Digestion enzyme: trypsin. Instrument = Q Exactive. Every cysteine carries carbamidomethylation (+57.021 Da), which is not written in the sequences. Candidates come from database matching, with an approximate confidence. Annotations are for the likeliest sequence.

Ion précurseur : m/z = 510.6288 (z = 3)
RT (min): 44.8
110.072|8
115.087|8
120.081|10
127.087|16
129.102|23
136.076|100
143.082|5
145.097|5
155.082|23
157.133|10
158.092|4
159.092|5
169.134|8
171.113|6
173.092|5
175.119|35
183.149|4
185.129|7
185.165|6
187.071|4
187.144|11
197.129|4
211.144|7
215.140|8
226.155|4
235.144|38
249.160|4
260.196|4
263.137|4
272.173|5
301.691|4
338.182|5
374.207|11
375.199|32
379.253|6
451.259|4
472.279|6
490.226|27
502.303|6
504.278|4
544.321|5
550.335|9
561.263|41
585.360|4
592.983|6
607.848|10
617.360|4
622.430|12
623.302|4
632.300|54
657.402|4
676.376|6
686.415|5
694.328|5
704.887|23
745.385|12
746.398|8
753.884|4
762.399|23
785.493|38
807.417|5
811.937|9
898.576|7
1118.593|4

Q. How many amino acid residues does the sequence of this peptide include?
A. A total of 14 residues.

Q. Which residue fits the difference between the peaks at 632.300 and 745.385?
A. A difference of 113.085 is observed; it matches leucine or isoleucine (L/I), residue mass 113.084.

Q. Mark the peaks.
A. 175.119 is y1 +R | 375.199 is y3 +AE | 490.226 is y4 +D | 561.263 is y5 +A | 632.300 is y6 +A | 745.385 is y7 +L | 1118.593 is y10 +PLY | 171.113 is b2 +LG | 622.430 is b6 | 785.493 is b7 +Y | 898.576 is b8 +L | 158.092 is y1-NH3 | 115.087 is internal AA-CO | 143.082 is internal AA | 157.133 is internal LA-CO | 183.149 is internal PL-CO | 185.129 is internal LA | 187.071 is internal AD | 211.144 is internal PL | 226.155 is internal KP | 374.207 is internal PLY | 502.303 is internal KPLY | 136.076 is immonium Y

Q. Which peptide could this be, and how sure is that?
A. LGIKPLYLAADAER
Confidence: 0.99

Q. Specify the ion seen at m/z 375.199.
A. The ion y3 gives the peak at m/z 375.199; it corresponds to the last 3 residues (AER), charge 1+.

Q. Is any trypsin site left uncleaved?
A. Missed sites: 0.

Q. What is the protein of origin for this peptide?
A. asparagine synthase (glutamine-hydrolyzing) (FRAAL4488, Q0RHA1), residues 115 to 128.